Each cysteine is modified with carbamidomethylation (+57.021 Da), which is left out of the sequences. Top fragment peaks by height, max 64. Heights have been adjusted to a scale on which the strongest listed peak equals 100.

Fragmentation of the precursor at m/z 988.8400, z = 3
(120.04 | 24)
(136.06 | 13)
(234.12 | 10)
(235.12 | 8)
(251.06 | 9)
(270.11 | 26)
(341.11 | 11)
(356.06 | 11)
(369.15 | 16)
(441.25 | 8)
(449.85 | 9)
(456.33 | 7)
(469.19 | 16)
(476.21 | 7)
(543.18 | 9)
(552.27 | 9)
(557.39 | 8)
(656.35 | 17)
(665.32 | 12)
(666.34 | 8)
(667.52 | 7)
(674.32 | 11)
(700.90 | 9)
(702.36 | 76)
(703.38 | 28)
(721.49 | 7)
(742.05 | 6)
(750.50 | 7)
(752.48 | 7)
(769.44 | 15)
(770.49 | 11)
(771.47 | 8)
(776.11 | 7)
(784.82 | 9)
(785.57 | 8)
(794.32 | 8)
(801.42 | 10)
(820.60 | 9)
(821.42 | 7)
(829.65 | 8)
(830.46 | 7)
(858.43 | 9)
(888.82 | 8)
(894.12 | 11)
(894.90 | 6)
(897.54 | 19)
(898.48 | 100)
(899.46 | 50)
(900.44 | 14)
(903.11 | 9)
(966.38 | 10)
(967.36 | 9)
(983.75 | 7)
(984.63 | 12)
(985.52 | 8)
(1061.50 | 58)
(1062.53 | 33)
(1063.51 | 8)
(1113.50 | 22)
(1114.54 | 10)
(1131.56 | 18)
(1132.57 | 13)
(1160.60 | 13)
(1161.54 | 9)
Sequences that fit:
#1 LHEYLLQSFPGDVSFAVYPVPEEISK (0.99)
PTMs: none; Calculated mass: 2963.4957 Da; Precursor mass error: +0.8 ppm; Intensity explained: 64%; Backbone bonds with an ion: 16 of 25; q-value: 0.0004; From protein: F-actin-capping protein subunit alpha (CAP1, P28495); Protein positions: 118-143; Protein's organism: Saccharomyces cerevisiae; Measured neutral mass: 2963.498 Da; Residues whose order the peaks leave open: L1-H2, E3-Y4, P10-D12, S14-A16, P21-E22, E23-I24, S25-K26
Identified fragments: y2 234.12, y4 476.21, y6 702.36, y7 801.42, y8 898.48, y9 1061.50, y10 1160.60, b2 251.06, b4 543.18, b5 656.35, b6 769.44, b7 897.54, b8 984.63, b9 1131.56, b12++ 700.90, b13++ 750.50, b16++ 903.11, b9-H2O 1113.50, b15-H2O++ 858.43, b16-H2O++ 894.12, immonium F 120.04, immonium Y 136.06, y6 isotope 703.38, y8 isotope 899.46, b8 isotope 985.52, y9 isotope 1062.53, b9 isotope 1132.57, y10 isotope 1161.54

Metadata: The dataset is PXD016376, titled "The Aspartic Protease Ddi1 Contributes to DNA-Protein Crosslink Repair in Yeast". Sample from Saccharomyces cerevisiae. The sample: material: chromatin fraction. The enzyme used for digestion was trypsin. Mass spectrometer: Orbitrap Fusion. Fragmentation method: HCD. Fragments were measured at unit resolution, so match them within 0.5 m/z.